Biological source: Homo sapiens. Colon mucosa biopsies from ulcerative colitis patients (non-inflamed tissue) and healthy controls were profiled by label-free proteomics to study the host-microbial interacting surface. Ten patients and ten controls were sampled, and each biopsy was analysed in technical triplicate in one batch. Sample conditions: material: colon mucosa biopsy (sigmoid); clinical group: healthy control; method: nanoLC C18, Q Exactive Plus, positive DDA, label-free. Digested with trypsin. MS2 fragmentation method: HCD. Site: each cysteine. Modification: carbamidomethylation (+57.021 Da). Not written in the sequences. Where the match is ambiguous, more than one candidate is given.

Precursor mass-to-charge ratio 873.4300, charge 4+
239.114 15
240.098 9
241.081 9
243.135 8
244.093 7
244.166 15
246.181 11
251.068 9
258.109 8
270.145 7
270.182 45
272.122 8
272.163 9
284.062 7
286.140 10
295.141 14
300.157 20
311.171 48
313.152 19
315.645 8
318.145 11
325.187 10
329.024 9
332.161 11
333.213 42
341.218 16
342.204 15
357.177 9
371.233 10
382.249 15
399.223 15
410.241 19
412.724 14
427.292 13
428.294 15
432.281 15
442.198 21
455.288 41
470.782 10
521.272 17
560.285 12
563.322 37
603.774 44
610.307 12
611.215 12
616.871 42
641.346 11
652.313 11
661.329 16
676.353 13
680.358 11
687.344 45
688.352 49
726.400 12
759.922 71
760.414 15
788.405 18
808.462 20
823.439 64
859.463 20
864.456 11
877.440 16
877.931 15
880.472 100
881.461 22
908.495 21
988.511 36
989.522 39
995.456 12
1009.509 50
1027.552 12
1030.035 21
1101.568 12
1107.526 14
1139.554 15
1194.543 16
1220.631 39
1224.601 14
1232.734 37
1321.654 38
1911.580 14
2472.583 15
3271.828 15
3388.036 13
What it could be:
- GLVEPVNVVDNGDGTHTVTYTPSQEGPYMVSVK picked at isotope +1, 70%
- GLVEPVNVVDN[Deamidated]GDGTHTVTYTPSQEGPYMVSVK, 20%
Protein match: Filamin-B (FLNB, O75369)
Species: Homo sapiens
Peak annotations (top candidate):
- 880.472: y8+
- 823.439: y7+
- 1009.509: y9+
- 311.171: int. PVN
- 270.182: b3+
- 333.213: y3+
- 1321.654: y12+
- 563.322: y5+
- 808.462: b8+
- 410.241: int. PVNV
- 313.152: int. PSQ
- 661.329: y12++
- 432.281: y4+
- 399.223: b4+
- 342.204: int. LVE
- 1224.601: y11+
- 295.141: int. PSQ-H2O
- 560.285: y10-H2O++
- 652.313: y12-H2O++
- 318.145: int. GPY
- 246.181: y2+
- 371.233: a4+
- 286.140: int. TPS